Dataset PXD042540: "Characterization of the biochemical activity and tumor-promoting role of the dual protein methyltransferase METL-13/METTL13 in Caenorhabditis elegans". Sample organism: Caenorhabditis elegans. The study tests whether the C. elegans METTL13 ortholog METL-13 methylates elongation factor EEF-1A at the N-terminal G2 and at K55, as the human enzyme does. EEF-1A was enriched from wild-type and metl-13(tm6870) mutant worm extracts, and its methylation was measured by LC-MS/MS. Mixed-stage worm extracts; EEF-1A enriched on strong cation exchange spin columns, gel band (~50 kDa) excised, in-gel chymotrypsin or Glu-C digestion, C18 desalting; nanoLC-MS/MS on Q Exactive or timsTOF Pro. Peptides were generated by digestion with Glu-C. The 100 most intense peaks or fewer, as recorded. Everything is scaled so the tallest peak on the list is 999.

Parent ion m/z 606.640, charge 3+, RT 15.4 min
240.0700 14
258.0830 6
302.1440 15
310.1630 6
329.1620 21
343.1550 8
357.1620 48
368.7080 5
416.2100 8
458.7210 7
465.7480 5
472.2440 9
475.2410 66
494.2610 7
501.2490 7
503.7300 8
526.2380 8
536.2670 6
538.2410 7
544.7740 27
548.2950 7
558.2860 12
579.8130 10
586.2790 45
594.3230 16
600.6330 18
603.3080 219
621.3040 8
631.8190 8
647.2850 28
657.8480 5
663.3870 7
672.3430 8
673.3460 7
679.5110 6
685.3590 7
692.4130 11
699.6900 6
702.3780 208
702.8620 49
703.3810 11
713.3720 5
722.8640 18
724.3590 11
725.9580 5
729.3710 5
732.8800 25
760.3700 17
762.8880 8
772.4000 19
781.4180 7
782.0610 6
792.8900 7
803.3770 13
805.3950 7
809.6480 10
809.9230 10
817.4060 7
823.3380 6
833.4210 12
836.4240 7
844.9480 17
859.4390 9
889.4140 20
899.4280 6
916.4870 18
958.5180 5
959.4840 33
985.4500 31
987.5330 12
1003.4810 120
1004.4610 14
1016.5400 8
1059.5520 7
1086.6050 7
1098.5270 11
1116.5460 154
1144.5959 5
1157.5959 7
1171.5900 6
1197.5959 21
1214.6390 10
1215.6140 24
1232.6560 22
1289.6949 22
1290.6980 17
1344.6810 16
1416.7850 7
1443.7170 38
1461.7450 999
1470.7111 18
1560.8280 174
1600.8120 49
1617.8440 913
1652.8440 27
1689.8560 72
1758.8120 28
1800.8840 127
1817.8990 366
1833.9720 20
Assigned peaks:
  603.3080 y5
  702.3780 y6 +V
  1289.6949 y11
  702.8620 y12^2 +D
  1461.7450 y13 +G
  1560.8280 y14 +V
  1617.8440 y15 +G
  844.9480 y16^2 +A
  889.4140 b9
  1116.5460 b11 +NI
  1215.6140 b12 +V
  672.3430 b13^2 +Q
  586.2790 y5-NH3
  685.3590 y6-NH3
  558.2860 y10-H2O^2
  1443.7170 y13-H2O
  722.8640 y13-NH3^2
  772.4000 y14-NH3^2
  1600.8120 y15-NH3
  836.4240 y16-NH3^2
  985.4500 b10-H2O
  1098.5270 b11-H2O
  1197.5959 b12-H2O
  762.8880 b15-H2O^2
  1652.8440 b16-H2O
  600.6330 precursor-H2O^3
  475.2410 internal RFGN
  703.3810 y6 isotope
  1290.6980 y11 isotope
First choice: (+42.01)-SAGVGDRFGNIVQAKQE
Chance of being right: 0.80